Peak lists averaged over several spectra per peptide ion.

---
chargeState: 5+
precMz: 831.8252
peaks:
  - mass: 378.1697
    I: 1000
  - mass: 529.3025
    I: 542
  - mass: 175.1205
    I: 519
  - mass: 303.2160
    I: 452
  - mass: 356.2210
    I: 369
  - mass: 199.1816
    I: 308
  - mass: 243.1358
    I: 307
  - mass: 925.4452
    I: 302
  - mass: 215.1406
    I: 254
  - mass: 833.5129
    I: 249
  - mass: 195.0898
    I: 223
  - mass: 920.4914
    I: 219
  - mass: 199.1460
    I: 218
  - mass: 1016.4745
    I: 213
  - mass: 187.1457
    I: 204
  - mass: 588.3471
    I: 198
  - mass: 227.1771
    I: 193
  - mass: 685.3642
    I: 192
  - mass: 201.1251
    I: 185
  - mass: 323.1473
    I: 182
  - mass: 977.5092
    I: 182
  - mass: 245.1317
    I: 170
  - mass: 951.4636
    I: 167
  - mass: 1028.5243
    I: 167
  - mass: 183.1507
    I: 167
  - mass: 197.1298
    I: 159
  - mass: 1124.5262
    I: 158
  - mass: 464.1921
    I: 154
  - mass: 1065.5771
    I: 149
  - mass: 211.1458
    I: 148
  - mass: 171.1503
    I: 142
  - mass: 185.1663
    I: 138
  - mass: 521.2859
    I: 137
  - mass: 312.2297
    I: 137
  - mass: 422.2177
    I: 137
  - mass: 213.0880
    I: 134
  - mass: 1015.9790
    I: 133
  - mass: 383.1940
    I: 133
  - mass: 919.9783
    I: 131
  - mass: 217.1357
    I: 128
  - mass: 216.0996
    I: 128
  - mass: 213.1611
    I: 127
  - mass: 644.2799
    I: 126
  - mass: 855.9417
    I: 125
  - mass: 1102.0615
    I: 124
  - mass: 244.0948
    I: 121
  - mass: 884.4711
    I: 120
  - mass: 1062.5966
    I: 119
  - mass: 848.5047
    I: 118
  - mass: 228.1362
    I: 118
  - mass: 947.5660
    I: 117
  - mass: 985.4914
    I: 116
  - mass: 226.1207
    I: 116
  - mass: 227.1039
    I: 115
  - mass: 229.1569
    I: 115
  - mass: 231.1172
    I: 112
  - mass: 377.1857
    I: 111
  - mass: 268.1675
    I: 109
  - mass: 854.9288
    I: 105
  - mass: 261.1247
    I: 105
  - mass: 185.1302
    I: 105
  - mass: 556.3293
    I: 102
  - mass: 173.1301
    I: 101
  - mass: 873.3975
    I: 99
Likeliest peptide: GHQVVASSSLVPHN[+0.9840]DPTLLFTN[+0.9840]AGMNQFKDVFLGLDKR
Confidence: low
Alternative assignments: GHQVVASSSLVPHNDPTLLFTN[+0.9840]AGMN[+0.9840]QFKDVFLGLDKR [very low]; GHQVVASSSLVPHN[+0.9840]DPTLLFTNAGMN[+0.9840]QFKDVFLGLDKR [very low]
Source protein: Alanine--tRNA ligase (alaS, P00957)
Peak identities (best match): [(175.1205, "y1"), (195.0898, "b2"), (244.0948, "internal-N[+0.9840]AG"), (303.2160, "y2"), (323.1473, "b3"), (422.2177, "b4"), (521.2859, "b5"), (588.3471, "y5"), (848.5047, "y7"), (884.4711, "y15^2"), (919.9783, "y16^2"), (920.4914, "y16^2 isotope"), (947.5660, "y8"), (977.5092, "b19^2"), (1062.5966, "y9"), (1065.5771, "b11")]

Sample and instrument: The material is from Escherichia coli. Fragmentation: HCD.